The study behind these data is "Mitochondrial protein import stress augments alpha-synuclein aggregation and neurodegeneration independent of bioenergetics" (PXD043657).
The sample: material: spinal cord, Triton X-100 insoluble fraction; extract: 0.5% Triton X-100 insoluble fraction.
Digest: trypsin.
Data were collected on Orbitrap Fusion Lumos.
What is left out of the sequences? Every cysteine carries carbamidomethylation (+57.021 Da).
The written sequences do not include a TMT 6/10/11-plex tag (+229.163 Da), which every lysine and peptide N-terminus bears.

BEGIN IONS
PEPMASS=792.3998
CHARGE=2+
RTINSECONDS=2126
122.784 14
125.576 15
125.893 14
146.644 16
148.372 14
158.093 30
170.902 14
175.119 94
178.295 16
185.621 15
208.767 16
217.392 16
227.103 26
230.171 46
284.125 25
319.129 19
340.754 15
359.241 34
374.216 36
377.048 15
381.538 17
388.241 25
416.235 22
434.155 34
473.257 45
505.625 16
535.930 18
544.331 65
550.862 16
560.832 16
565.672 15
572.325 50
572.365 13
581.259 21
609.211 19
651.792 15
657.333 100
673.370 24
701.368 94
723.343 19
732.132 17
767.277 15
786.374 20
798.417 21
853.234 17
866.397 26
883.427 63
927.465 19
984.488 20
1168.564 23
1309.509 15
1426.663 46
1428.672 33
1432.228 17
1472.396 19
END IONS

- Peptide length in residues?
  13 residues long.

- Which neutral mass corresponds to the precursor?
  Multiplying (m/z − 1.00728) by 2 gives a neutral mass of 1582.785 Da.

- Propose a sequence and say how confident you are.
  GEGVEPQ[Deamidated]GPEAQR
ID confidence: 0.99

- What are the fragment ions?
  158.093 is y1-NH3 | 175.119 is y1 | 227.103 is int EP | 230.171 is cleaved tag | 284.125 is int PQ[Deamidated]G | 374.216 is y3 | 388.241 is a2 | 416.235 is b2 | 473.257 is b3 | 544.331 is a4 | 572.325 is b4 | 581.259 is int PQ[Deamidated]GPEA | 657.333 is y6 | 673.370 is a5 | 701.368 is b5 | 786.374 is y7 | 798.417 is b6 | 866.397 is y8-NH3 | 883.427 is y8 | 927.465 is b7 | 984.488 is b8 | 1168.564 is y11

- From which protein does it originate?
  Periaxin (Prx, O55103), residues 1192 to 1204.

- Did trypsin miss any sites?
  Missed sites: 0.